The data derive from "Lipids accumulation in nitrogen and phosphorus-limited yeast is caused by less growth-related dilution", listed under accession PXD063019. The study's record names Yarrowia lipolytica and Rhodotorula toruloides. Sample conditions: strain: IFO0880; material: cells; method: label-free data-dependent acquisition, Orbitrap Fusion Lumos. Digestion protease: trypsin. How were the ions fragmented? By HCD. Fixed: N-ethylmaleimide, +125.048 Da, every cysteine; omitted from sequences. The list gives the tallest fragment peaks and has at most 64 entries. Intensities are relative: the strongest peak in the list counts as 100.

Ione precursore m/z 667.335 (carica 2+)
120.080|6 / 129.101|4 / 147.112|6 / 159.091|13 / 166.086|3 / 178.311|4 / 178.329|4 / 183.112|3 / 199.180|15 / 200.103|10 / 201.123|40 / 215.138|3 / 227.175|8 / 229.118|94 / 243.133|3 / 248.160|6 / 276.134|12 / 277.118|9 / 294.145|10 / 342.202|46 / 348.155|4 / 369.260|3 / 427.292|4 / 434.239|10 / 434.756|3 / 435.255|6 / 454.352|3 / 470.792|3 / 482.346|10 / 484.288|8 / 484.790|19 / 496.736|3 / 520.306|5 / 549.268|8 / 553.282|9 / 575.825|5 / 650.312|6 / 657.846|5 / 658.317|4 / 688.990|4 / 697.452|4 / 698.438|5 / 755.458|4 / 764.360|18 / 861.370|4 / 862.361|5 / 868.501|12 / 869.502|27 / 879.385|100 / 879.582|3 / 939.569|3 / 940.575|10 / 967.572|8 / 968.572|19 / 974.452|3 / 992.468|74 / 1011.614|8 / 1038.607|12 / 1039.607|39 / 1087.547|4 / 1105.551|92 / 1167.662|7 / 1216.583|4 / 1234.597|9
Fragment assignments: y1-18 129.101, y1 147.112, immonium W 159.091, internal LI-28 199.180, a2 201.123, internal EL-28 215.138, internal LI 227.175, b2 229.118, internal EL 243.133, y2 248.160, b3 342.202, y3 434.239, y8^2 496.736, y4 549.268, y9^2 553.282, y5 650.312, y6 764.360, y7-18 861.370, y7-17 862.361, y7 879.385, y8-18 974.452, y8 992.468, y9-18 1087.547, y9 1105.551, y10-18 1216.583, y10 1234.597
Potential peptides:
1) VELIDNTDWTK (high, 99%)
Modifications: none; Calculated mass: 1332.6561 Da; Explained intensity: 66%; Bonds covered: 10 of 10; Stretches of unproven order: none